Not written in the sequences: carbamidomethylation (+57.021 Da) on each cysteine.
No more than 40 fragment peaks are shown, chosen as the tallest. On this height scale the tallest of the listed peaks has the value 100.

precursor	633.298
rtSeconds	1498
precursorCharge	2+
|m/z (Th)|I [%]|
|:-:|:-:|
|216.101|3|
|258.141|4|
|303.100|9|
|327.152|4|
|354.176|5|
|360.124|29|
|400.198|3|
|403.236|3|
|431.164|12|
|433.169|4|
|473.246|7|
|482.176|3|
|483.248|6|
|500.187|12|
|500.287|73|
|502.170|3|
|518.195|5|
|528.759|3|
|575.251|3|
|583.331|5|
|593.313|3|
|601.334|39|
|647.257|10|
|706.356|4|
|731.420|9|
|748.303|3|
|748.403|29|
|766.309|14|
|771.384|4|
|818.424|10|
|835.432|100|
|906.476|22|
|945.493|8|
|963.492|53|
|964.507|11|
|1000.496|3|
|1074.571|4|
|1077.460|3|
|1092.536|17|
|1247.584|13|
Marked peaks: [(403.24, "y(3)+ +QQK"), (500.29, "y(4)+ +P"), (601.33, "y(5)+ +T"), (748.40, "y(6)+ +F"), (835.43, "y(7)+ +S"), (906.48, "y(8)+ +A"), (963.49, "y(9)+ +G"), (1092.54, "y(10)+ +E"), (303.10, "b(2)+ +(+42.01)-ME"), (360.12, "b(3)+ +G"), (431.16, "b(4)+ +A"), (518.20, "b(5)+ +S"), (766.31, "b(7)+ +FT"), (258.14, "y(2)-NH3+"), (583.33, "y(5)-H2O+"), (818.42, "y(7)-NH3+"), (945.49, "y(9)-H2O+"), (473.25, "y(9)-H2O++"), (500.19, "b(5)-H2O+"), (647.26, "b(6)-H2O+"), (748.30, "b(7)-H2O+"), (216.10, "internal GAS")]
Call: (+42.01)-MEGASFTPQQK
Probability: 0.99
Mods: acetylation on the N-terminus
Formula: C54H84N14O19S
Backbone bonds with an ion: 8 of 10
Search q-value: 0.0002
Order not shown by the fragments: Q9-K11

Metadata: The biological source of the sample is Phytophthora nicotianae. Conditions of this sample: material: zoospore flagella membrane fraction; time: zoospore stage; medium: V8 liquid medium, then 2% water agar for 7 days, zoospores released in water; extract: membrane-enriched (Mem-PER), SDS-PAGE gel band in-gel tryptic digest. The digestion used trypsin. Acquisition instrument: timsTOF Pro.